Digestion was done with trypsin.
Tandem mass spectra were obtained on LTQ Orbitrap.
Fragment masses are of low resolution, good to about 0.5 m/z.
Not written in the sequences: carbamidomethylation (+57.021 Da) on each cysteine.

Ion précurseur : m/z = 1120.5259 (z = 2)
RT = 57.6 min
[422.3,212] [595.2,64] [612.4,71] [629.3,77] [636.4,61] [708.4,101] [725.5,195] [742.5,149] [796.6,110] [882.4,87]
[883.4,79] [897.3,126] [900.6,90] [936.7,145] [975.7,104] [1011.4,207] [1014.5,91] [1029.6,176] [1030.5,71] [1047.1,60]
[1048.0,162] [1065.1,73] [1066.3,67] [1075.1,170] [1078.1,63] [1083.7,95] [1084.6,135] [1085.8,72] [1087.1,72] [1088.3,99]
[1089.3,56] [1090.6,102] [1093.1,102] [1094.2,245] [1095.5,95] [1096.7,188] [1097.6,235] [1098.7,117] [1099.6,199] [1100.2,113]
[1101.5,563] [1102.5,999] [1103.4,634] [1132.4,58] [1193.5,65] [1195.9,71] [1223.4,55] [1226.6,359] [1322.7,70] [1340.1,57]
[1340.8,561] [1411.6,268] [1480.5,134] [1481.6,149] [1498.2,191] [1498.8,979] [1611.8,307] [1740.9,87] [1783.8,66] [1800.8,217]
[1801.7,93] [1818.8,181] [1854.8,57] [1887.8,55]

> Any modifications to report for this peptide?
Negative.

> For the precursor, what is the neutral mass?
Mass (neutral) 2239.037 Da, computed as (m/z − 1.00728) × 2.

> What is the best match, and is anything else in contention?
ISNANEISANTNNTCTISTSK, 0.99

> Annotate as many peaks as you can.
422.3 y4, 612.4 b6-NH3, 629.3 b6, 636.4 y6, 725.5 b7-NH3, 742.5 b7, 796.6 y7, 882.4 b9-H2O, 897.3 y8, 900.6 b9, 1011.4 y9, 1014.5 b10, 1097.6 b11-H2O, 1098.7 b11-H2O iso1, 1226.6 y11, 1322.7 y12-H2O, 1340.8 y12, 1411.6 y13, 1481.6 y14-NH3, 1498.8 y14, 1611.8 y15, 1740.9 y16, 1800.8 b17-H2O, 1801.7 b17-H2O iso1, 1818.8 b17, 1854.8 y17, 1887.8 b18-H2O

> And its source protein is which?
SWI/SNF global transcription activator complex subunit SWP82 (SWP82, P43554), residues 249 to 269.

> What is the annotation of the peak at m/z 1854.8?
m/z 1854.8, ion y17, the last 17 residues (NEISANTNNTCTISTSK), charge 1+.

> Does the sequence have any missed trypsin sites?
Zero.